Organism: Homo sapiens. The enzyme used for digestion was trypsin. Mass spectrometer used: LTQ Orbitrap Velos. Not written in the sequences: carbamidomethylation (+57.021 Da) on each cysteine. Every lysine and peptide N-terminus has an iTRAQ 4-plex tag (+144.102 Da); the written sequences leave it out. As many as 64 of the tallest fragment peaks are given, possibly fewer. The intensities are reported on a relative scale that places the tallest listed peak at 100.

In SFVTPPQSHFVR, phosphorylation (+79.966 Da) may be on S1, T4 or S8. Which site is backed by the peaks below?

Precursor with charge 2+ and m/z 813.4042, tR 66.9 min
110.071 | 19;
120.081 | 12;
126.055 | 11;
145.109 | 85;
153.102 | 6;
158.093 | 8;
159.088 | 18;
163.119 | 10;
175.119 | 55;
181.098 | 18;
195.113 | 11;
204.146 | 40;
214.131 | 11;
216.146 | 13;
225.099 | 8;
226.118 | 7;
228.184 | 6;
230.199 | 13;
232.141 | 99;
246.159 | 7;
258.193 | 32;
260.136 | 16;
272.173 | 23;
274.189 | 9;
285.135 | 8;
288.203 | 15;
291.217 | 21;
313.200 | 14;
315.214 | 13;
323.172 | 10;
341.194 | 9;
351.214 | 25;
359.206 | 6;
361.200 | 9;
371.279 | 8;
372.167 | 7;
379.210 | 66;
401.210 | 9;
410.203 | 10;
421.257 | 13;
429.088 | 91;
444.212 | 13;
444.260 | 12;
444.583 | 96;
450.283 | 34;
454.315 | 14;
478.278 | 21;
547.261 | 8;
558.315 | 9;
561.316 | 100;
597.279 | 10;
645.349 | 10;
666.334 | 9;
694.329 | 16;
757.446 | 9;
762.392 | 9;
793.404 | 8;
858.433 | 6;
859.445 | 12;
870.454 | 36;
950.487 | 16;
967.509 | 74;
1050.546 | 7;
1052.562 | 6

Answer: T4 (SFVT[Phospho]PPQSHFVR). It is T4, and not S1, that fits b1 at 232.141, b2 at 379.210 and b3 at 478.278. It is T4, and not S8, that fits y5 at 645.349, y7 at 870.454 and y8 at 967.509.

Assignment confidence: 0.99
Ion assignments: 561.32: b4-98 | 232.14: b1 | 145.11: intact tag | 967.51: y8 | 379.21: b2 | 175.12: y1 | 204.15: a1 | 870.45: y7 | 450.28: a3 | 351.21: a2 | 478.28: b3 | 110.07: imm(H) | 950.49: y8-17 | 694.33: int(PPQSHF) | 421.26: y3 | 120.08: imm(F) | 195.11: int(PP) | 323.17: int(PPQ) | 597.28: int(PQSHF) | 410.20: int(PPQS) | 645.35: y5 | 361.20: b2-18 | 274.19: y2 | 558.32: y4 | 225.10: int(SH) | 547.26: int(PPQSH) | 285.14: int(HF) | 158.09: y1-17 | 372.17: int(SHF) | 226.12: int(PQ) | 1050.55: y9-98